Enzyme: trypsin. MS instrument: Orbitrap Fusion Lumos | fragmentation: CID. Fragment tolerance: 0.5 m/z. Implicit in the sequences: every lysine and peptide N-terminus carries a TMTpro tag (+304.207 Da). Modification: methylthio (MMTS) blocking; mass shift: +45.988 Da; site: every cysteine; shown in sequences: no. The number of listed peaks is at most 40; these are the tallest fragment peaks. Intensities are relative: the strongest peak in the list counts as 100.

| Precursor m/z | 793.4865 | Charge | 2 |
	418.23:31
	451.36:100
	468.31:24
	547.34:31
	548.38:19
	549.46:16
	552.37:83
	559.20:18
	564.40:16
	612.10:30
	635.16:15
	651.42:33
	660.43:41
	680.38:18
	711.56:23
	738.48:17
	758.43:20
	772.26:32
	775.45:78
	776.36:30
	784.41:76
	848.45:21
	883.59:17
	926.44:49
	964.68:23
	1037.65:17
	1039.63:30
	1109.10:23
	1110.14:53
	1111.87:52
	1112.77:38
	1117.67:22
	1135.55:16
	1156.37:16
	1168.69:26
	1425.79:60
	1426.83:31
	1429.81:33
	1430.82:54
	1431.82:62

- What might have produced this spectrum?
  LEISTSSLK
Estimated confidence: 99%

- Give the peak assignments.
  451.36,y1
784.41,p-H2O(2+)
926.44,y6
660.43,b3
651.42,y3
547.34,b2
418.23,b1
1039.63,y7
1168.69,y8
1117.67,b8-H2O
848.45,b5
738.48,y4
1135.55,b8
564.40,y2

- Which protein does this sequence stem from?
  Aftiphilin (AFTPH, Q6ULP2), residues 860 to 868.

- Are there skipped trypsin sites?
  Missed sites: 0.